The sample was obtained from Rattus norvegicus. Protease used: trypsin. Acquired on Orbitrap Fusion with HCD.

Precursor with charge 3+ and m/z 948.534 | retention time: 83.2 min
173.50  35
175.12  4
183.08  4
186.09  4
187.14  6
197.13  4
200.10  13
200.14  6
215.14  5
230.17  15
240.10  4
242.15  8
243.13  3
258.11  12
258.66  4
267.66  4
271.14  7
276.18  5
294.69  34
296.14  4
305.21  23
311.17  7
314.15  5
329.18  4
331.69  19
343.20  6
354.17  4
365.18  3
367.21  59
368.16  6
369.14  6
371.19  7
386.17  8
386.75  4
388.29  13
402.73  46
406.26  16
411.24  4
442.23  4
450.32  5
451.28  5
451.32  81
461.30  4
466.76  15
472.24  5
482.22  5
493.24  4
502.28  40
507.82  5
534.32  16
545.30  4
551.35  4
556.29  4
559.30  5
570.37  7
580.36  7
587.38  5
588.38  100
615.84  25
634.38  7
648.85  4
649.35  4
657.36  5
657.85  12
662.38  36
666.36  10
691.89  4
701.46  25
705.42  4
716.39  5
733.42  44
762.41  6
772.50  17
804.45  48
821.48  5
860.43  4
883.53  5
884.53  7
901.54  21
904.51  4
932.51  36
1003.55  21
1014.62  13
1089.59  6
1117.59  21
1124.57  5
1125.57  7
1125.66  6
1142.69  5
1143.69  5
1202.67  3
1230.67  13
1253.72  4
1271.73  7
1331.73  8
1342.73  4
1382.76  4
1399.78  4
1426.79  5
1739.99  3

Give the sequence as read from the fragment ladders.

Precursor: m/z 948.534; charge: 3+; neutral mass: 2842.580 Da.

In the y series, reading runs from the C-terminus and begins at water plus a proton (19.018):
y1 451.32: +432.30 = K(+304.21)
y2 588.38: +137.06 = H
y3 701.46: +113.08 = L/I
y4 772.50: +71.04 = A
y5 901.54: +129.04 = E
y6 1014.62: +113.08 = L/I
y7 1142.69: +128.07 = Q
y8 1271.73: +129.04 = E
y9 1399.78: +128.05 = Q
Intact peptide (MH+) less the final y ion: 1443.81 = residues not identified by this step

b series, reading in from the N-terminus, initial value a proton (1.007):
b1 406.26: +405.25 = T with the terminal +304.21
b2 534.32: +128.06 = Q
b3 662.38: +128.06 = Q
b4 733.42: +71.04 = A
b5 804.45: +71.03 = A
b6 932.51: +128.06 = Q
b7 1003.55: +71.04 = A
b8 1117.59: +114.04 = N
b9 1230.67: +113.08 = L/I
b10 1331.73: +101.06 = T

Between the cleavages of b 1331.73 and y 1399.78, by the precursor mass: 113.08 = L/I

The spectrum matches (+304.21)-TQQAAQANITLQEQIEAIHK(+304.21), whose calculated mass is 2842.580 Da. Caveat: nothing in these steps tells L from I.

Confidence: almost certain
Ion assignments:
186.09	int(AN)
187.14	int(IT-CO)
197.13	int(IT-H2O)
200.10	int(QA)
215.14	int(IT)
240.10	int(QE-H2O)
242.15	int(LQ)
243.13	int(IE)
258.11	int(QE)
271.14	int(QAA)
294.69	y2++
305.21	cleaved tag
311.17	int(NIT-H2O)
314.15	int(QAN)
329.18	int(NIT)
343.20	int(TLQ)
368.16	int(QEQ-H2O)
371.19	int(LQE)
386.17	int(QEQ)
386.75	y4++
406.26	b1
442.23	int(QIEA)
451.28	y5++
451.32	y1
472.24	int(TLQE)
507.82	y6++
534.32	b2
570.37	y2-H2O
588.38	y2
634.38	a3
662.38	b3
691.89	y9-NH3++
701.46	y3
705.42	a4
716.39	b4-NH3
733.42	b4
772.50	y4
804.45	b5
883.53	y5-H2O
901.54	y5
904.51	a6
932.51	b6
1003.55	b7
1014.62	y6
1089.59	a8
1117.59	b8
1125.66	y7-NH3
1142.69	y7
1143.69	y7 13C
1202.67	a9
1230.67	b9
1253.72	y8-H2O
1271.73	y8
1331.73	b10
1382.76	y9-NH3
1399.78	y9
1426.79	b11-H2O